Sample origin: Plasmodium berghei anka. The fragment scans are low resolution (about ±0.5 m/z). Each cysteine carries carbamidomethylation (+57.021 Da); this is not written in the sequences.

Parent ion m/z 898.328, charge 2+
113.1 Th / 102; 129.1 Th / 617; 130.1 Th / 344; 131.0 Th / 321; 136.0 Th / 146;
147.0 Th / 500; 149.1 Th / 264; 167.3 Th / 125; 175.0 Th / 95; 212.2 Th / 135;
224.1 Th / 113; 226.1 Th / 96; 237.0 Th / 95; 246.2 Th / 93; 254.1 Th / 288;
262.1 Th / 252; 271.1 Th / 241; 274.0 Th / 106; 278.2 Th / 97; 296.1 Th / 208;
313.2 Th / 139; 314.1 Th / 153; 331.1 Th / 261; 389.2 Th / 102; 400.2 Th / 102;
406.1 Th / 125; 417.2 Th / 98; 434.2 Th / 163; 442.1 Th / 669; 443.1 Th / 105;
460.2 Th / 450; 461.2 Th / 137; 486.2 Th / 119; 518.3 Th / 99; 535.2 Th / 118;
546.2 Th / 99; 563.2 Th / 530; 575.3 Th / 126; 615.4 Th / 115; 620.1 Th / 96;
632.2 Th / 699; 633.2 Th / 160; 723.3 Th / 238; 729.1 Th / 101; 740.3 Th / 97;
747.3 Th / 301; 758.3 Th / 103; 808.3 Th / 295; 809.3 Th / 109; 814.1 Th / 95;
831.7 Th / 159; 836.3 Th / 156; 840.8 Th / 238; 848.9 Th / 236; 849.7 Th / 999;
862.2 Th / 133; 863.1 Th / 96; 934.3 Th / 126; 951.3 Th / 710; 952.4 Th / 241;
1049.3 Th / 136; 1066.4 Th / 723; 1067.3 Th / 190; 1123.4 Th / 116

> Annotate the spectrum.
147.0 -> y(1) | 262.1 -> y(2) | 271.1 -> b(2) | 434.2 -> b(3) | 563.2 -> b(4) | 723.3 -> b(5) | 836.3 -> b(6) | 951.3 -> b(7) | 1066.4 -> b(8) | 1123.4 -> b(9) | 129.1 -> y(1)-H2O | 331.1 -> y(3)-H3PO4 | 460.2 -> y(4)-H3PO4 | 632.2 -> y(6)-H3PO4 | 747.3 -> y(7)-H3PO4 | 862.2 -> y(8)-H3PO4 | 254.1 -> b(2)-NH3 | 417.2 -> b(3)-NH3 | 546.2 -> b(4)-NH3 | 934.3 -> b(7)-NH3 | 1049.3 -> b(8)-NH3 | 406.1 -> a(3) | 535.2 -> a(4) | 808.3 -> a(6) | 849.7 -> prec-H3PO4++ | 136.0 -> Y immonium | 461.2 -> y(4)-H3PO4 isotope | 633.2 -> y(6)-H3PO4 isotope | 952.4 -> b(7) isotope | 1067.3 -> b(8) isotope

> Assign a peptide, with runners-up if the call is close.
NRYECLDDGDES(ph)DK
Confidence: high

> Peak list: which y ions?
y1 and y2.

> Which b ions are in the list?
b2, b3, b4, b5, b6, b7, b8 and b9.